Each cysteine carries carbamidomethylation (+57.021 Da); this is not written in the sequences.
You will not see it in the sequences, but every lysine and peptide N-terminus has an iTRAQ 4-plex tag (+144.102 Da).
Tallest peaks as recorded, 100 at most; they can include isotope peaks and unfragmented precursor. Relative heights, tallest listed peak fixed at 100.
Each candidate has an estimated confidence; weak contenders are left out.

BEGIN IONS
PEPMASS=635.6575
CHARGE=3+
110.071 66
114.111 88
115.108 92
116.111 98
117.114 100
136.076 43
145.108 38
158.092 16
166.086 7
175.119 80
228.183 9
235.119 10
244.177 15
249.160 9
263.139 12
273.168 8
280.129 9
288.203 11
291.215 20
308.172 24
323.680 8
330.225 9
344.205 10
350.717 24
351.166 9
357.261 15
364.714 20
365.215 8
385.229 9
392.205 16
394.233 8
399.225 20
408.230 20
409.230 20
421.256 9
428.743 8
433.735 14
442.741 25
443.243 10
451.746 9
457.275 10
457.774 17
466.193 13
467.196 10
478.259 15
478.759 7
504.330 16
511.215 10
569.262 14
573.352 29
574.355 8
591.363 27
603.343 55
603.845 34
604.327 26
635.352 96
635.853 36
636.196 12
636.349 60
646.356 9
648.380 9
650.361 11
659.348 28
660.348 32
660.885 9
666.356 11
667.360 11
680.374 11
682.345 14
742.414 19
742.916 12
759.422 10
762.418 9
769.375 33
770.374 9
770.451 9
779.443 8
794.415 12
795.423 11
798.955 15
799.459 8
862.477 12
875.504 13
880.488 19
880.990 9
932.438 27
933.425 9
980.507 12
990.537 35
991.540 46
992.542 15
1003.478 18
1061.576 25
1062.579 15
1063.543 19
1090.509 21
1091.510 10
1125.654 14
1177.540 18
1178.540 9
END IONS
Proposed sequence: VIFSHSSAYSLCPHR
Confidence: very strong, 99%
Lower-ranked matches: none found
Modified residues: only the fixed ones
Intensity explained: 50%
Bonds covered: 13 of 14
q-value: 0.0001
Source protein: Dipeptidase 1 (Dpep1, P31428)
Protein positions: 231-245
Precursor neutral mass: 1903.951 Da
Specificity: one end was not made by the enzyme
Order not fixed by the main ion series: P13-H14
Ions assigned:
ion	m/z
y1 +R	175.119
y3 +PH	409.230
y4 +C	569.262
y5 +L	682.345
y6 +S	769.375
y7 +Y	932.438
y8 +A	1003.478
y9 +S	1090.509
y10 +S	1177.540
b1 +V	244.177
b2 +I	357.261
b3 +F	504.330
b4 +S	591.363
b5^2+ +H	364.714
b6^2+ +S	408.230
b7^2+ +S	451.746
y1-NH3	158.092
y3-NH3	392.205
b4-H2O	573.352
b6-H2O^2+	399.225
b7-H2O^2+	442.741
b8-H2O^2+	478.259
imm(H)	110.071
imm(Y)	136.076
tag ion	145.108
reporter	114.111
reporter	115.108
reporter	116.111
reporter	117.114
b5^2+ 13C	365.215
b7-H2O^2+ 13C	443.243
b8-H2O^2+ 13C	478.759
b4-H2O 13C	574.355
y6 13C	770.374
y9 13C	1091.510
y10 13C	1178.540

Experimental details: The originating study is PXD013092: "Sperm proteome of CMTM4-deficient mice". Sample source (organism): Mus musculus. Conditions of this sample: material: sperm; itraq mix: Cmtm4 knockout and wild type. Proteolysis: trypsin. Note that the instrument was Q Exactive.